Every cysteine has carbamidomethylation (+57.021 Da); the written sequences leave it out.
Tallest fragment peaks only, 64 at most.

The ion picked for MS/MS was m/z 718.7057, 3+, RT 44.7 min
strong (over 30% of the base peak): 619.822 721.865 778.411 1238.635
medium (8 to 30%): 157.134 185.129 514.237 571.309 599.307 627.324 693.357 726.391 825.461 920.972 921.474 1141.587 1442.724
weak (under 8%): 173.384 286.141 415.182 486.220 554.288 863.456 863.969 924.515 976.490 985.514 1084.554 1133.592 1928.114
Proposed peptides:
1. ALEDGLLGFPGCVVVISHDR	0.99
Mods: only the fixed ones; Elemental formula: C95H152N26O29S; Calculated mass: 2153.0939 Da; Bond coverage: 15 of 19; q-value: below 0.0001; Protein: Energy-dependent translational throttle protein EttA (ettA, A0A0D8FU70); Position in protein: 495-514; Protein's organism: Ferrimicrobium acidiphilum; Precursor neutral mass: 2153.095 Da
Peak annotations: 514.237 is y4; 627.324 is y5; 726.391 is y6; 825.461 is y7; 924.515 is y8; 1084.554 is y9; 1141.587 is y10; 1238.635 is y11; 619.822 is y11++; 693.357 is y12++; 1442.724 is y13; 721.865 is y13++; 778.411 is y14++; 863.456 is y16++; 920.972 is y17++; 185.129 is b2; 486.220 is b5; 599.307 is b6; 976.490 is y18-H2O++; 157.134 is a2; 571.309 is a6; 286.141 is internal DGL; 415.182 is internal LEDG; 921.474 is y17++ iso1

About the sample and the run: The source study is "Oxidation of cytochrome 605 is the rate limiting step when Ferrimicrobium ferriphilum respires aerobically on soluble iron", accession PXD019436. The sample was obtained from Ferrimicrobium acidiphilum DSM 19497. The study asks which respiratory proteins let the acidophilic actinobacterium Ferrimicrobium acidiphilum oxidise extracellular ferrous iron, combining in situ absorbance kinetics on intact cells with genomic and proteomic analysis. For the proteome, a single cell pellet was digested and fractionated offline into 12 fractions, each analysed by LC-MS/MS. Sample details: strain: DSM 19497; material: cells. The digest was prepared with trypsin. MS2 spectra: HCD, acquired on Orbitrap Fusion.